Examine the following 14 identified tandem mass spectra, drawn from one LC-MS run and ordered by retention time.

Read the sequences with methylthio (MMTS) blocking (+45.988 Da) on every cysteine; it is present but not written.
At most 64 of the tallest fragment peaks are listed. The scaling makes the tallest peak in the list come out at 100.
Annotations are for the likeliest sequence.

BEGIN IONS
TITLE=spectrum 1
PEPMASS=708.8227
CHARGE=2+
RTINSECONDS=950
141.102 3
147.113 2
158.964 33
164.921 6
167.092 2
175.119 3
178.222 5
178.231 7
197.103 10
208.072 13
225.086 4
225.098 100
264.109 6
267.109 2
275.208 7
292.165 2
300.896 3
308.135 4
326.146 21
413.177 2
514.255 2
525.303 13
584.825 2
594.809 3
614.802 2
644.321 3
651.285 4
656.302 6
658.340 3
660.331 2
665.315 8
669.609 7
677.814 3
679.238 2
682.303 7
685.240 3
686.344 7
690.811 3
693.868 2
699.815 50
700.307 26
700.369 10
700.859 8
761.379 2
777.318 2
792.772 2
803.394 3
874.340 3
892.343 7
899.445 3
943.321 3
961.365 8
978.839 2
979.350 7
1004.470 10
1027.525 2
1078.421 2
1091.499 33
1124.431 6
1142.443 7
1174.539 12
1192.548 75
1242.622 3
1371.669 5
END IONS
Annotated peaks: 147.11 y_1; 197.10 a_2; 225.10 b_2; 275.21 y_2; 292.17 internal YK; 308.14 b_3-H2O; 326.15 b_3; 413.18 b_4; 525.30 y_4; 656.30 y_11-H2O^2; 699.82 precursor-H2O^2; 700.31 precursor-NH3^2; 777.32 b_7; 803.39 y_6; 874.34 b_8-H2O; 892.34 b_8; 961.37 b_9-H2O; 1004.47 y_8; 1091.50 y_9; 1124.43 b_10-H2O; 1142.44 b_10; 1174.54 y_10-H2O; 1192.55 y_10
Putative peptide: SHTSSNYDSYKK
How sure: firm, 99%
Modified residues: none
Elemental formula: C60H89N17O23
Precursor mass error: -0.6 ppm
Protein: Cyclin-dependent kinase 12 (Cdk12, Q14AX6)
Organism: Mus musculus
Order taken from the database: S1-H2, S5-N6, S9-Y10

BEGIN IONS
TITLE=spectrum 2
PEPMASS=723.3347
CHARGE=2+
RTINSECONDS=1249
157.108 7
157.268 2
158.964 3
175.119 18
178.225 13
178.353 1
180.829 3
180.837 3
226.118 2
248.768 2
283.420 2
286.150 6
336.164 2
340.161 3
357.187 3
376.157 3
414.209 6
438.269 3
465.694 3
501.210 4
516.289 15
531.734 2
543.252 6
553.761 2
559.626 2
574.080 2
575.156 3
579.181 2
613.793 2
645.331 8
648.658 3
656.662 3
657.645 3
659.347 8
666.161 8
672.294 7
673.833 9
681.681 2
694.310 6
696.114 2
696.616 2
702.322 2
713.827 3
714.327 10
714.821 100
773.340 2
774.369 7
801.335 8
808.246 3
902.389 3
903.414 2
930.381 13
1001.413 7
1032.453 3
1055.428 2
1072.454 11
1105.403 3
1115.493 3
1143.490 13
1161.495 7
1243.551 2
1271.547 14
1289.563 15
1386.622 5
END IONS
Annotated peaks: 157.11 y_1-H2O; 175.12 y_1; 286.15 y_2-NH3; 357.19 y_3-NH3; 414.21 b_3; 465.69 b_7^2; 501.21 b_8^2; 516.29 y_5; 543.25 b_4; 645.33 y_6; 672.29 b_5; 714.33 precursor-H2O^2; 714.82 precursor-NH3^2; 773.34 a_6; 774.37 y_7; 801.34 b_6; 902.39 a_7; 903.41 y_8; 930.38 b_7; 1001.41 b_8; 1032.45 y_9; 1055.43 b_9-NH3; 1072.45 b_9; 1115.49 a_10; 1143.49 b_10; 1161.50 y_10; 1243.55 a_11; 1271.55 b_11; 1289.56 y_11
Putative peptide: RQEEEEEAAAQR
How sure: firm, 99%
Modified residues: none
Elemental formula: C56H92N20O25
Precursor mass error: +0.4 ppm
Protein: 28S rRNA (uridine-N(3))-methyltransferase (Spout1, Q3UHX9)
Organism: Mus musculus
Order taken from the database: none

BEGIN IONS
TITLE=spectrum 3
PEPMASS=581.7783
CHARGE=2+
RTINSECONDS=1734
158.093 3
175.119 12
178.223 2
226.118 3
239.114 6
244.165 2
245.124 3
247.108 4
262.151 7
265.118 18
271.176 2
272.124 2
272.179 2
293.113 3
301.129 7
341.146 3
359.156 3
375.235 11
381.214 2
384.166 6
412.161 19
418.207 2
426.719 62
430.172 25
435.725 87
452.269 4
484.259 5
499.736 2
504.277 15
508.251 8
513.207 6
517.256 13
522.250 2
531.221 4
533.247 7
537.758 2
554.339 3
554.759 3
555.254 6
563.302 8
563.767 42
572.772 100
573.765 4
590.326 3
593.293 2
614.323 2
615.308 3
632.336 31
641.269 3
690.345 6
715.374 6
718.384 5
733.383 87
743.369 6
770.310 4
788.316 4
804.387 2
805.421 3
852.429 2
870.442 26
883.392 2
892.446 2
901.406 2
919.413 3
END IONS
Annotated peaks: 158.09 y_1-NH3; 175.12 y_1; 239.11 internal HT; 245.12 y_2-NH3; 262.15 y_2; 265.12 a_2; 293.11 b_2; 301.13 internal YH; 341.15 internal TQE-H2O; 359.16 internal TQE; 375.24 y_3; 412.16 b_3-H2O; 426.72 y_7-H2O^2; 430.17 b_3; 435.73 y_7^2; 504.28 y_4; 508.25 y_8-H2O^2; 513.21 b_4-H2O; 517.26 y_8^2; 531.22 b_4; 572.77 precursor-H2O^2; 614.32 y_5-H2O; 615.31 y_5-NH3; 632.34 y_5; 641.27 b_5-H2O; 715.37 y_6-H2O; 733.38 y_6; 770.31 b_6-H2O; 788.32 b_6; 852.43 y_7-H2O; 870.44 y_7; 883.39 b_7-H2O; 901.41 b_7
Putative peptide: EYHTQEISR
How sure: firm, 99%
Modified residues: none
Elemental formula: C49H75N15O18
Precursor mass error: +0.5 ppm
Protein: Kinesin-like protein KIF20B (Kif20b, Q80WE4)
Organism: Mus musculus
Order taken from the database: none

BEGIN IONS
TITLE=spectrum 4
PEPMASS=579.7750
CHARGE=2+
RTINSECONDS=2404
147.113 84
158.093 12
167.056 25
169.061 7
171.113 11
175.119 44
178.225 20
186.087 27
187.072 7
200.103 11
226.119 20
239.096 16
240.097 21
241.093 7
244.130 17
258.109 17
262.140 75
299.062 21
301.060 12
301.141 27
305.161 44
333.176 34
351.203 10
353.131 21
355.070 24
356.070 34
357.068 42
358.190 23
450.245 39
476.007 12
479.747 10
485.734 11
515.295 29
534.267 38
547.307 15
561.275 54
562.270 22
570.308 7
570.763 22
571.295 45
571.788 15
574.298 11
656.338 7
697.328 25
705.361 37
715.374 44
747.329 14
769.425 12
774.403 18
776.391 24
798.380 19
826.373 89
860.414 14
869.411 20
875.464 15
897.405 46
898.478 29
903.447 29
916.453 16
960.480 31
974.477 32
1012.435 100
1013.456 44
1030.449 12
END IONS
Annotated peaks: 147.11 y_1; 244.13 y_2-H2O; 262.14 y_2; 333.18 y_3; 534.27 b_4; 570.76 precursor-H2O^2; 697.33 b_5; 798.38 a_6; 826.37 b_6; 869.41 a_7; 897.41 b_7; 1012.44 b_8
Putative peptide: RTFEYEADK
How sure: firm, 99%
Modified residues: none
Elemental formula: C51H75N13O18
Precursor mass error: +0.1 ppm
Protein: DENN domain-containing protein 2B (Dennd2b, Q924W7)
Organism: Mus musculus
Order taken from the database: R1-E4

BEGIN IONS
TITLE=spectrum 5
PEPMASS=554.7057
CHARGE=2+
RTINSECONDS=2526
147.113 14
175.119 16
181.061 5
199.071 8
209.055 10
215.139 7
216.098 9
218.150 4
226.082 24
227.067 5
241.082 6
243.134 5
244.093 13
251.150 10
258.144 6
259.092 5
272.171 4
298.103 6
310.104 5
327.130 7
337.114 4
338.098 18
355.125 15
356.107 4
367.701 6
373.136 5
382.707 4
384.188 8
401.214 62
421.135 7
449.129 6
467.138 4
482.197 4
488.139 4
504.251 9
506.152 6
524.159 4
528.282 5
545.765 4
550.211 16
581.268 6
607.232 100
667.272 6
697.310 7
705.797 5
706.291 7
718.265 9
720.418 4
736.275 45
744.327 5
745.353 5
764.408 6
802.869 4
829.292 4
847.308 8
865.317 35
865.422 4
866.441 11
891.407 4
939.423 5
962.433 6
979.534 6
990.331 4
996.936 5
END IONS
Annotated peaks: 175.12 y_1; 216.10 a_2; 226.08 b_2-H2O; 227.07 b_2-NH3; 241.08 internal EE-H2O; 244.09 b_2; 259.09 internal EE; 355.13 b_3-H2O; 356.11 b_3-NH3; 373.14 b_3; 384.19 y_3-NH3; 401.21 y_3; 550.21 y_4; 607.23 y_5; 718.27 y_6-H2O; 736.28 y_6; 847.31 y_7-H2O; 865.32 y_7
Putative peptide: ENEEGCPER
How sure: firm, 99%
Modified residues: only the fixed ones
Elemental formula: C41H65N13O19S2
Precursor mass error: +0.7 ppm
Protein: 17S U2 SnRNP complex component HTATSF1 (Htatsf1, Q8BGC0)
Organism: Mus musculus
Order taken from the database: E1-N2, P7-E8

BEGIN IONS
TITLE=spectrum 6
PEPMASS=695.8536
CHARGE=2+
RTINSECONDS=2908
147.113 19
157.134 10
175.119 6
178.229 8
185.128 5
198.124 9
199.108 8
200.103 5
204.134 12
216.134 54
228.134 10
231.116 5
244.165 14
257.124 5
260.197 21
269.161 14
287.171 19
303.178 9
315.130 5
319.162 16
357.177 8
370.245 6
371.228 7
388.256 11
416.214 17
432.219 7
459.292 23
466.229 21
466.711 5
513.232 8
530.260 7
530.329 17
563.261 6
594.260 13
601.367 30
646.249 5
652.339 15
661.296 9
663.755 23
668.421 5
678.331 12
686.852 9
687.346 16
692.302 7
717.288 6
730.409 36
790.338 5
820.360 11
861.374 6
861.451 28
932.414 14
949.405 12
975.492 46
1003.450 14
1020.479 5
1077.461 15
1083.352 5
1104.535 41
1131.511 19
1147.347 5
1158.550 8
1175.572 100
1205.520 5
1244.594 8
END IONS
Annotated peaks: 147.11 y_1; 198.12 b_2-H2O; 199.11 b_2-NH3; 200.10 internal AQ; 216.13 b_2; 260.20 y_2; 269.16 b_3-H2O; 287.17 b_3; 315.13 internal AEN; 370.25 y_3-H2O; 371.23 y_3-NH3; 388.26 y_3; 416.21 b_4; 459.29 y_4; 466.71 b_9^2; 513.23 b_5-NH3; 530.26 b_5; 530.33 y_5; 601.37 y_6; 652.34 y_12^2; 661.30 b_6; 686.85 precursor-H2O^2; 687.35 precursor-NH3^2; 730.41 y_7; 790.34 b_7; 861.37 b_8; 861.45 y_8; 932.41 b_9; 975.49 y_9; 1003.45 b_10; 1104.54 y_10; 1131.51 b_11; 1158.55 y_11-NH3; 1175.57 y_11; 1244.59 b_12
Putative peptide: SKAENMEAAAQLK
How sure: firm, 99%
Modified residues: none
Elemental formula: C57H99N17O21S
Precursor mass error: +0.3 ppm
Protein: Protein ELYS (Ahctf1, Q8CJF7)
Organism: Mus musculus
Order taken from the database: none
Likely interfering peptide: ALQQEQEMEQR, 2+, precursor 695.32. Ions: 175.12 y_1; 185.13 b_2; 303.18 y_2; 432.22 y_3; 563.26 y_4; 692.30 y_5; 820.36 y_6; 949.41 y_7; 1077.46 y_8; 1205.52 y_9

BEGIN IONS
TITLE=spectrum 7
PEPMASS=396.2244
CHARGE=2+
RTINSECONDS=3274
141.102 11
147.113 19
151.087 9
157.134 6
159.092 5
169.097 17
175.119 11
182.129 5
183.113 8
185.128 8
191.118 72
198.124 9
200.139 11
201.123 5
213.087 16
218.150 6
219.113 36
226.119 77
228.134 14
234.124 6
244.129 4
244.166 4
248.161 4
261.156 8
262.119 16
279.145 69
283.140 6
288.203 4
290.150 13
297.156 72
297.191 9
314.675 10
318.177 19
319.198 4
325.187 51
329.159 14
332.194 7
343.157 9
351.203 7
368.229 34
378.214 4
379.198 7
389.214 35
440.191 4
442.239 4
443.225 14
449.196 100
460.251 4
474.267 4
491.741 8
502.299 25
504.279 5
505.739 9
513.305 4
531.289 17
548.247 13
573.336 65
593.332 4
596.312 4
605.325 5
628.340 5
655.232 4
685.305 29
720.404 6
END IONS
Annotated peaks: 157.13 a_2; 175.12 y_1; 185.13 b_2; 290.15 y_2; 332.19 b_3; 389.21 b_4; 442.24 y_4-H2O; 443.23 y_4-NH3; 460.25 y_4; 502.30 b_5; 720.40 y_6
Putative peptide: ALFGLDR
How sure: good, 90%
Modified residues: none
Elemental formula: C36H58N10O10
Precursor mass error: +0.6 ppm
Protein: Isoform 4 of Transcription factor 7-like 2 (Tcf7l2, Q924A0-4)
Organism: Mus musculus
Order taken from the database: none

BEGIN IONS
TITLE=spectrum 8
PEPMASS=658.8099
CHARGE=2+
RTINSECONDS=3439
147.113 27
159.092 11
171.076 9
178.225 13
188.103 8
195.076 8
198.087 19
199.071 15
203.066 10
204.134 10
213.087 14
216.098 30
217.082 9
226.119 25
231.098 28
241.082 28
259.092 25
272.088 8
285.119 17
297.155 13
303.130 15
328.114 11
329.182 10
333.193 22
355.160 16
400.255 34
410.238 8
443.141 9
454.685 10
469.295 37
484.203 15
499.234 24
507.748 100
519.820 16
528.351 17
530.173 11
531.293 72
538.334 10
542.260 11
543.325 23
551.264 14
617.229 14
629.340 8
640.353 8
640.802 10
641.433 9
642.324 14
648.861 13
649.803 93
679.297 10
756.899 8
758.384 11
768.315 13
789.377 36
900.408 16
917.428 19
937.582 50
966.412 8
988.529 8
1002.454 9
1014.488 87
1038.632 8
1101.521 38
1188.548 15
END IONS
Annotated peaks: 147.11 y_1; 159.09 immonium W; 188.10 a_2; 198.09 b_2-H2O; 199.07 b_2-NH3; 216.10 b_2; 226.12 internal PQ; 285.12 b_3-H2O; 303.13 b_3; 333.19 y_2; 355.16 internal PQE; 484.20 internal PQEE; 499.23 y_8-NH3^2; 507.75 y_8^2; 531.29 y_4; 542.26 y_9-H2O^2; 551.26 y_9^2; 642.32 y_5-H2O; 649.80 precursor-H2O^2; 768.32 b_7-H2O; 789.38 y_6; 900.41 y_7-NH3; 917.43 y_7; 966.41 b_9-H2O; 1014.49 y_8; 1101.52 y_9; 1188.55 y_10
Putative peptide: QSSPQEEPTWK
How sure: firm, 99%
Modified residues: none
Elemental formula: C57H85N15O21
Precursor mass error: +0.6 ppm
Order taken from the database: P8-T9
Likely interfering peptide: EESDSEEETPAQIKPVGK, 3+, precursor 658.32. Ions: 204.13 y_2; 259.09 b_2; 400.26 y_4; 528.35 y_5; 641.43 y_6; 937.58 y_9; 1038.63 y_10

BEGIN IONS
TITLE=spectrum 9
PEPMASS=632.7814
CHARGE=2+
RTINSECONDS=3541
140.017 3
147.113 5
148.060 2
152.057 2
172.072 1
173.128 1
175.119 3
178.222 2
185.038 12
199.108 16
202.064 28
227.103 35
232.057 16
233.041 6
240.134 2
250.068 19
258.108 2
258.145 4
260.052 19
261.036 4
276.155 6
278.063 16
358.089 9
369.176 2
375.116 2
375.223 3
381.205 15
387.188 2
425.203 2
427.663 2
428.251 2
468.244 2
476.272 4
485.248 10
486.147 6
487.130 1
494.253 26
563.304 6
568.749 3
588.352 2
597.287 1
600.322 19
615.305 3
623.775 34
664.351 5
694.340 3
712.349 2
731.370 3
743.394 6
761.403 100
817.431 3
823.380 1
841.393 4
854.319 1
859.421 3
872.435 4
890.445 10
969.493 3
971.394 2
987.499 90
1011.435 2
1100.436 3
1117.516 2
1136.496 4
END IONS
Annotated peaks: 147.11 y_1; 199.11 internal PT; 227.10 internal PE; 250.07 a_2; 258.15 y_2-H2O; 260.05 b_2-H2O; 261.04 b_2-NH3; 276.16 y_2; 278.06 b_2; 358.09 b_3-NH3; 375.12 b_3; 375.22 y_3; 381.21 y_7^2; 387.19 internal PTST; 425.20 internal PEPT; 476.27 y_4; 485.25 y_9-H2O^2; 486.15 b_4-H2O; 487.13 b_4-NH3; 494.25 y_9^2; 563.30 y_5; 568.75 y_10^2; 623.78 precursor-H2O^2; 664.35 y_6; 743.39 y_7-H2O; 761.40 y_7; 872.44 y_8-H2O; 890.45 y_8; 969.49 y_9-H2O; 971.39 b_9-H2O; 987.50 y_9; 1100.44 b_10-H2O; 1136.50 y_10
Putative peptide: QCPEPTSTVEK
How sure: firm, 99%
Modified residues: only the fixed ones
Elemental formula: C51H85N13O20S2
Precursor mass error: +0.6 ppm
Protein: Probable helicase senataxin (Setx, A2AKX3)
Organism: Mus musculus
Order taken from the database: none

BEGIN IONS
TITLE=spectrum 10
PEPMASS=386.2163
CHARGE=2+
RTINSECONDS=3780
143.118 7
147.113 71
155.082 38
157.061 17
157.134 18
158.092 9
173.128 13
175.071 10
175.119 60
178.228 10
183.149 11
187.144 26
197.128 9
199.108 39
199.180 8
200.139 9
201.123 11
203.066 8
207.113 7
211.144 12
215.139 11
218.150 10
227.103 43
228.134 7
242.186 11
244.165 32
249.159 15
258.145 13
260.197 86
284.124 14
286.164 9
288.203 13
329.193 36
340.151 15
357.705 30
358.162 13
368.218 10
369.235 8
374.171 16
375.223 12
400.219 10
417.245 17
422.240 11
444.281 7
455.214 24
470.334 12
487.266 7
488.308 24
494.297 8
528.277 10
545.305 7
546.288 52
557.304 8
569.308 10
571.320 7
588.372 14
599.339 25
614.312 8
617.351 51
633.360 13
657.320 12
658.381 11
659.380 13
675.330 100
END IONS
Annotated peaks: 147.11 y_1; 155.08 b_2; 242.19 y_2-H2O; 260.20 y_2; 284.12 b_3; 340.15 internal ELD-H2O; 357.71 y_6^2; 358.16 internal ELD; 375.22 y_3; 455.21 internal PELD; 488.31 y_4; 599.34 y_5-H2O; 617.35 y_5
Putative peptide: GPELDLK
How sure: firm, 98%
Modified residues: none
Elemental formula: C34H58N8O12
Precursor mass error: +0.8 ppm
Protein: AHNAK nucleoprotein (Ahnak, E9Q616)
Organism: Mus musculus
Order taken from the database: none

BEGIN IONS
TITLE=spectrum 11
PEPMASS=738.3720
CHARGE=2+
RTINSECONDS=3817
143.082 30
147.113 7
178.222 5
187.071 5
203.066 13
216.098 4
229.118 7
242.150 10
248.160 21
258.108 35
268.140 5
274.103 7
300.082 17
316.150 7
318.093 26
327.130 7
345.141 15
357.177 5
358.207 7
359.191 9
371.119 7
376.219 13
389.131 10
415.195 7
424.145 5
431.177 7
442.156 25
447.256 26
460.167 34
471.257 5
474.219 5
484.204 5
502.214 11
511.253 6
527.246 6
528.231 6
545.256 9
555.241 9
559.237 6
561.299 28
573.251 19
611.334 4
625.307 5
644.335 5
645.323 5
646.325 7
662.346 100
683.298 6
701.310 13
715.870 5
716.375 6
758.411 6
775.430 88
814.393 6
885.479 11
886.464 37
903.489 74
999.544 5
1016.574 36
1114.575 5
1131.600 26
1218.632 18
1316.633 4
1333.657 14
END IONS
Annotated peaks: 143.08 b_2; 147.11 y_1; 187.07 internal AD; 203.07 internal DS; 216.10 internal TN; 229.12 internal DL; 242.15 internal LQ; 248.16 y_2; 258.11 b_3; 274.10 internal ADS; 300.08 internal DSD-H2O; 316.15 internal SDL; 318.09 internal DSD; 327.13 b_4-H2O; 345.14 b_4; 357.18 internal DLQ; 358.21 y_3-H2O; 359.19 y_3-NH3; 376.22 y_3; 389.13 internal ADSD; 415.20 internal TNAQ; 431.18 internal DSDL; 442.16 b_5-H2O; 447.26 y_4; 460.17 b_5; 545.26 a_6; 555.24 b_6-H2O; 561.30 y_5; 573.25 b_6; 644.34 y_6-H2O; 645.32 y_6-NH3; 662.35 y_6; 683.30 b_7-H2O; 701.31 b_7; 758.41 y_7-NH3; 775.43 y_7; 814.39 b_8; 885.48 y_8-H2O; 886.46 y_8-NH3; 903.49 y_8; 999.54 y_9-NH3; 1016.57 y_9; 1114.58 y_10-NH3; 1131.60 y_10; 1218.63 y_11; 1316.63 y_12-NH3; 1333.66 y_12
Putative peptide: AADSDLQITNAQTK
How sure: firm, 99%
Modified residues: none
Elemental formula: C60H102N18O25
Precursor mass error: +2.1 ppm
Protein: E3 ubiquitin-protein ligase RBBP6 (Rbbp6, P97868)
Organism: Mus musculus
Order taken from the database: none

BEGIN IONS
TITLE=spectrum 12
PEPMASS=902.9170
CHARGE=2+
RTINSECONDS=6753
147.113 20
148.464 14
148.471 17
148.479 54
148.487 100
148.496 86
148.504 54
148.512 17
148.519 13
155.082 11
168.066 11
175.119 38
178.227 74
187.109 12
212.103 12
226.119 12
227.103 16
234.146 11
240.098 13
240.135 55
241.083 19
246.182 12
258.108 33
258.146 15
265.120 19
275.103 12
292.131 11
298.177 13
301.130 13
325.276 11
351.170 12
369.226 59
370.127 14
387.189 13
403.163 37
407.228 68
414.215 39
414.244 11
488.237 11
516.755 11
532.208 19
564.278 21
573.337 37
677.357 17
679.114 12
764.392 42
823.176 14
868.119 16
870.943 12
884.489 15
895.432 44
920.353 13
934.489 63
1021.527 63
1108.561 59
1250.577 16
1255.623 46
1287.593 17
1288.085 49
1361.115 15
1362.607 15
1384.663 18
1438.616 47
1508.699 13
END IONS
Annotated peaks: 147.11 y_1; 265.12 a_2; 275.10 b_2-H2O; 298.18 internal SLP; 403.16 b_3-H2O; 407.23 y_3; 532.21 b_4-H2O; 934.49 y_8; 1021.53 y_9; 1108.56 y_10; 1255.62 y_11; 1384.66 y_12
Putative peptide: EYQEFSSPETSLPYK
How sure: good, 95%
Modified residues: none
Elemental formula: C82H117N17O29
Precursor mass error: -0.5 ppm
Protein: Myb-related protein B (Mybl2, P48972)
Organism: Mus musculus
Order taken from the database: E1-Q3, P8-L12, P13-Y14

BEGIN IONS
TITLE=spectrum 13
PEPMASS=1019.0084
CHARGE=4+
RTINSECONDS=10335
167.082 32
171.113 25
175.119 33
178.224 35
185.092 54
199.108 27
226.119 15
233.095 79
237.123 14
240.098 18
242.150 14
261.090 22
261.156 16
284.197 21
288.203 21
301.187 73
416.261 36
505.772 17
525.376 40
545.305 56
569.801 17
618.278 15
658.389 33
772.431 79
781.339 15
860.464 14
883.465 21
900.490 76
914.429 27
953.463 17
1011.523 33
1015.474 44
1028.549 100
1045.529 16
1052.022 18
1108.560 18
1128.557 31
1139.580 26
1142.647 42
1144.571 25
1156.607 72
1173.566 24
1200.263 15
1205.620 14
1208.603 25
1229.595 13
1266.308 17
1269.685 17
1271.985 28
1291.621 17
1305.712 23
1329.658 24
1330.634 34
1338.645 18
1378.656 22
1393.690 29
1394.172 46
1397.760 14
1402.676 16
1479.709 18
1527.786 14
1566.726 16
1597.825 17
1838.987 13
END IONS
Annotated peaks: 171.11 internal PT-CO; 175.12 y_1; 199.11 internal PT; 226.12 internal PQ; 233.10 a_2; 242.15 internal QL; 261.09 b_2; 288.20 y_2; 416.26 y_3; 505.77 y_8-H2O^2; 545.31 y_4; 569.80 y_9-H2O^2; 658.39 y_5; 772.43 y_6; 883.47 y_7-NH3; 900.49 y_7; 1011.52 y_8-NH3; 1028.55 y_8; 1139.58 y_9-NH3; 1156.61 y_9; 1205.62 y_31^3; 1229.60 b_22-H2O^2; 1269.69 y_10; 1338.65 b_24^2; 1397.76 y_11; 1402.68 b_25^2; 1597.83 y_13; 1838.99 y_15
Putative peptide: EMPTPQLSHVSESVNNSIFHQIAEQLQQQNLEQLR
How sure: good, 90%
Modified residues: none
Elemental formula: C174H278N52O59S
Precursor mass error: -0.7 ppm
Protein: SR-related and CTD-associated factor 8 (Scaf8, Q6DID3)
Organism: Mus musculus
Order taken from the database: E1-M2, P3-T4, P5-H20, Q21-I22, A23-E24

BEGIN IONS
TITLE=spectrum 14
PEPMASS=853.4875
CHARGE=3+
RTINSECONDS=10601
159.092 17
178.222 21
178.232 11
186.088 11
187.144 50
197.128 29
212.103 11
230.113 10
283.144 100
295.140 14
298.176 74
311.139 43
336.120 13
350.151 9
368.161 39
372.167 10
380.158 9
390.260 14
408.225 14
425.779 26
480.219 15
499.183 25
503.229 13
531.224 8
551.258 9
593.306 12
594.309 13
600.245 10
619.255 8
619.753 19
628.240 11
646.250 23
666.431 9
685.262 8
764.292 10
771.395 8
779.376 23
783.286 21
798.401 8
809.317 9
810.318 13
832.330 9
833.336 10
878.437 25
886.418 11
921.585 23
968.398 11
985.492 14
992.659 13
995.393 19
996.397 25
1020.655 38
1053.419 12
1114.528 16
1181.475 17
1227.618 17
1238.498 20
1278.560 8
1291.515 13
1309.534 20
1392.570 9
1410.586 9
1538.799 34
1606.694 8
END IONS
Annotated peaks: 390.26 b_7^2; 425.78 b_8^2; 666.43 b_6; 771.40 y_6; 886.42 y_7; 921.59 b_9; 985.49 y_8; 992.66 a_10; 1020.66 b_10; 1114.53 y_9; 1227.62 y_10; 1538.80 y_13
Putative peptide: RLPSVLLAAVPTLLEVDMSQHLR
How sure: good, 90%
Modified residues: none
Elemental formula: C114H196N32O32S
Precursor mass error: -0.3 ppm
Protein: URB2 ribosome biogenesis 2 homolog (S. cerevisiae) (Urb2, E9Q7L1)
Organism: Mus musculus
Order taken from the database: R1-L6, P11-L13, M18-R23

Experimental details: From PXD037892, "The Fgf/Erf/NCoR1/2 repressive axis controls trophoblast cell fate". The sample material stems from Mus musculus. The study asks how Fgf/Erk signalling inhibition in mouse trophoblast stem cells turns the repressor Erf into a partner of the NCoR1/2 co-repressor complex to drive differentiation. Flag-tagged Erf or Tbl1x was pulled down from nuclear extracts of PD0325901-treated cells and interactors were identified by mass spectrometry. These two runs are Tbl1x-3xFlag pull-downs after PD treatment. The digest was prepared with trypsin. Which fragmentation method? HCD.